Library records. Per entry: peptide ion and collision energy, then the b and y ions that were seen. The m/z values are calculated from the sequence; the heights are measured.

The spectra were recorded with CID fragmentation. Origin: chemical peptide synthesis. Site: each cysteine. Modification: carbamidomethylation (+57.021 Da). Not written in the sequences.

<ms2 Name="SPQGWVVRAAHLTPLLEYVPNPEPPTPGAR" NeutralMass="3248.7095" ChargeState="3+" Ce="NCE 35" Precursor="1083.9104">
<mz>400.230 461.243 566.791 595.315 616.325 651.857 695.383 697.857 702.381 807.449 863.991 910.489 921.479 923.989 928.513 974.512 981.526 1010.044 1031.054 1035.522 1052.564 1059.578 1108.105 1132.575 1135.102 1165.126 1170.621 1189.623 1213.653 1231.643 1248.672 1278.174 1298.206 1302.707 1394.706 1403.754 1425.750 1440.780 1469.290 1523.749 1846.970</mz>
<ab>1 1 1 3 2 3 21 2 12 7 8 2 8 3 14 1 1 31 2 4 9 100 3 64 5 2 2 3 1 8 2 24 2 4 5 4 4 1 1 3 2</ab>
<assignment>"y4" "y9²⁺" "y11²⁺" "b11²⁺" "y12²⁺" "b12²⁺" "y7" "y13²⁺" "b13²⁺" "b15²⁺" "b16²⁺" "b8" "y9" "y17²⁺" "b17²⁺" "y18²⁺" "b9" "b18²⁺" "y19²⁺" "y10" "b10" "b19²⁺" "b20²⁺" "y11" "y21²⁺" "b21²⁺" "y22²⁺" "b11" "b22²⁺" "y12" "y23²⁺" "b23²⁺" "y24²⁺" "b12" "y13" "b13" "b26²⁺" "y26²⁺" "y27²⁺" "y14" "y17"</assignment>
</ms2>

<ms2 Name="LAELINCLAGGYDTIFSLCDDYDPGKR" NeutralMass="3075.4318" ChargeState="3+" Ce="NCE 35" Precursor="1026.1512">
<mz>314.171 427.255 457.288 540.339 563.235 572.315 619.777 654.382 663.293 735.378 736.827 814.413 843.893 850.405 901.407 927.497 965.432 982.938 998.534 1011.449 1039.960 1055.555 1075.478 1112.577 1125.463 1132.020 1212.036 1238.547 1269.057 1275.640 1325.579 1382.141 1390.667 1446.663 1451.667 1472.647 1491.715 1604.799 1686.779</mz>
<ab>2 7 30 6 3 2 2 2 3 4 6 6 5 5 4 11 6 9 15 18 36 3 48 2 4 35 17 3 100 4 39 15 7 6 2 3 2 2 1</ab>
<assignment>"b3" "b4" "y4" "b5" "y9²⁺" "y5" "y10²⁺" "b6" "y11²⁺" "y6" "y12²⁺" "b7" "y14²⁺" "y7" "y15²⁺" "b8" "y8" "y16²⁺" "b9" "y17²⁺" "y18²⁺" "b10" "y19²⁺" "b11" "y9" "y20²⁺" "y21²⁺" "y10" "y22²⁺" "b12" "y11" "y24²⁺" "b13" "y25²⁺" "b26²⁺" "y12" "b14" "b15" "y14"</assignment>
</ms2>

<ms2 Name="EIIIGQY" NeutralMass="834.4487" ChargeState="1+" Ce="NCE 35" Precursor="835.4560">
<mz>243.134 310.140 356.218 367.161 469.302 480.245 526.324 593.329 654.382</mz>
<ab>7 8 35 11 32 36 17 36 100</ab>
<assignment>"b2" "y2" "b3" "y3" "b4" "y4" "b5" "y5" "b6"</assignment>
</ms2>

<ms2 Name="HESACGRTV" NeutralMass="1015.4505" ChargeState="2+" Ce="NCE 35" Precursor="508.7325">
<mz>267.109 354.141 375.235 399.669 425.178 432.257 440.203 450.193 585.209 592.287 663.324 750.356 879.399</mz>
<ab>58 2 2 9 3 10 3 11 4 11 28 100 45</ab>
<assignment>"b2" "b3" "y3" "b7²⁺" "b4" "y4" "y8²⁺" "b8²⁺" "b5" "y5" "y6" "y7" "y8"</assignment>
</ms2>

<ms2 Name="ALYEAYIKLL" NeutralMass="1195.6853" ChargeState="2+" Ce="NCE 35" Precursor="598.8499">
<mz>185.128 245.186 325.218 348.192 373.281 425.258 477.234 486.365 506.789 533.303 548.271 563.331 649.428 711.335 720.465 824.419 849.508 952.514 1012.571 1065.598</mz>
<ab>3 52 2 4 35 6 51 25 31 52 35 10 20 21 13 83 14 100 13 63</ab>
<assignment>"b2" "y2" "y5²⁺" "b3" "y3" "y7²⁺" "b4" "y4" "y8²⁺" "b9²⁺" "b5" "y9²⁺" "y5" "b6" "y6" "b7" "y7" "b8" "y8" "b9"</assignment>
</ms2>

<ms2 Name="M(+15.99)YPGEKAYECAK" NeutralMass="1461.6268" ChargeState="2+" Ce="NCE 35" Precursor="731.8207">
<mz>311.106 378.181 408.159 465.180 507.223 528.245 576.771 594.223 623.249 658.303 670.286 722.318 741.324 793.355 869.419 956.418 998.461 1055.483 1085.461 1152.535 1245.491 1316.529</mz>
<ab>6 8 2 2 3 2 100 4 2 8 8 54 12 3 9 2 3 6 4 46 1 3</ab>
<assignment>"b2" "y3" "b3" "b4" "y4" "y9²⁺" "y10²⁺" "b5" "b10²⁺" "y11²⁺" "y5" "b6" "y6" "b7" "y7" "b8" "y8" "y9" "b9" "y10" "b10" "b11"</assignment>
</ms2>

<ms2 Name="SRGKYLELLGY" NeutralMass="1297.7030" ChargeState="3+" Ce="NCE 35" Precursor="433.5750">
<mz>182.081 239.103 352.187 353.206 417.727 465.271 474.269 530.811 559.322</mz>
<ab>11 14 1 1 2 1 6 62 100</ab>
<assignment>"y1" "y2" "y3" "b6²⁺" "b7²⁺" "y4" "b8²⁺" "b9²⁺" "b10²⁺"</assignment>
</ms2>

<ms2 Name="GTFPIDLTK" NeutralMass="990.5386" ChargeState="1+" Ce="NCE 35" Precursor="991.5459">
<mz>361.245 403.198 476.271 516.282 589.356 631.309 686.408 744.393 833.477 845.440 934.524</mz>
<ab>12 1 18 6 3 5 100 14 26 10 1</ab>
<assignment>"y3" "b4" "y4" "b5" "y5" "b6" "y6" "b7" "y7" "b8" "y8"</assignment>
</ms2>

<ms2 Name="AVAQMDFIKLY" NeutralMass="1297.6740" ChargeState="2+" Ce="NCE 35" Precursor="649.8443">
<mz>242.150 295.165 370.208 423.260 465.244 501.249 502.765 529.273 536.344 559.307 564.792 614.326 616.276 683.413 763.344 798.440 876.428 929.480 1004.523 1057.539 1117.607 1128.576</mz>
<ab>6 52 4 92 2 8 24 4 18 41 24 3 8 9 12 20 100 16 73 6 36 10</ab>
<assignment>"b3" "y2" "b4" "y3" "y7²⁺" "b5" "b9²⁺" "y8²⁺" "y4" "b10²⁺" "y9²⁺" "y10²⁺" "b6" "y5" "b7" "y6" "b8" "y7" "b9" "y8" "b10" "y9"</assignment>
</ms2>

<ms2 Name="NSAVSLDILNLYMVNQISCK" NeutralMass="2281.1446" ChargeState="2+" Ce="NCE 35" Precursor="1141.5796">
<mz>372.188 394.175 507.260 572.304 628.312 635.318 685.334 687.331 741.876 749.361 798.418 800.415 848.429 855.931 912.473 913.499 955.989 979.470 1005.524 1027.542 1084.558 1255.617 1303.689 1369.660 1434.730 1482.744 1533.798 1595.828 1647.841 1710.855 1775.900 1888.984 1910.971</mz>
<ab>3 27 13 5 1 12 2 7 3 100 3 9 45 3 3 24 4 78 12 17 7 18 24 43 10 33 18 6 3 10 5 8 4</ab>
<assignment>"b4" "y3" "y4" "b6" "y10²⁺" "y5" "y11²⁺" "b7" "y12²⁺" "y6" "y13²⁺" "b8" "y7" "y14²⁺" "y15²⁺" "b9" "y16²⁺" "y8" "y17²⁺" "b10" "y19²⁺" "y10" "b12" "y11" "b13" "y12" "b14" "y13" "b15" "y14" "b16" "b17" "y16"</assignment>
</ms2>

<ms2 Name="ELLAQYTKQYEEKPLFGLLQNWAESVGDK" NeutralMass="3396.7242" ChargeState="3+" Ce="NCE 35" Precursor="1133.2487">
<mz>319.161 353.174 356.218 418.230 427.255 446.214 474.263 503.235 505.262 538.293 555.314 567.265 619.824 623.807 634.304 680.349 684.346 705.341 708.859 718.377 748.867 782.394 812.914 819.425 838.936 861.441 887.462 891.421 917.983 947.520 951.510 991.517 1005.464 1016.031 1020.028 1075.578 1076.570 1080.552 1162.084 1197.141 1226.113 1238.642 1246.606 1254.163 1290.161 1340.684 1347.202 1359.690 1367.684 1382.721 1416.712 1422.216 1447.242 1486.245 1490.758 1496.727 1521.764 1540.292 1563.780 1568.803 1578.306 1624.822 1626.317 1634.848 1676.864 1721.875 1773.917 1834.958 1902.012 1982.027</mz>
<ab>1 1 6 4 4 3 2 4 29 4 5 2 4 4 25 6 7 34 7 15 5 13 16 13 6 17 73 34 15 16 47 17 74 86 28 33 25 24 30 31 25 30 100 22 41 63 13 31 56 12 85 33 45 32 11 61 33 21 52 15 15 42 49 14 13 2 89 1 2 1</ab>
<assignment>"y3" "y7²⁺" "b3" "y4" "b4" "y8²⁺" "b8²⁺" "y9²⁺" "y5" "b9²⁺" "b5" "y10²⁺" "b10²⁺" "y11²⁺" "y6" "y12²⁺" "b11²⁺" "y7" "y13²⁺" "b6" "b12²⁺" "y14²⁺" "b13²⁺" "b7" "y15²⁺" "b14²⁺" "y16²⁺" "y8" "b15²⁺" "b8" "y17²⁺" "b16²⁺" "y9" "y18²⁺" "b17²⁺" "b9" "b18²⁺" "y19²⁺" "y20²⁺" "b20²⁺" "y21²⁺" "b10" "y11" "b21²⁺" "y22²⁺" "y23²⁺" "b22²⁺" "y12" "b11" "b23²⁺" "y13" "y24²⁺" "b24²⁺" "y25²⁺" "b25²⁺" "b12" "y26²⁺" "b26²⁺" "y14" "b27²⁺" "y27²⁺" "b13" "b28²⁺" "y28²⁺" "y15" "b14" "y16" "b15" "y17" "b16"</assignment>
</ms2>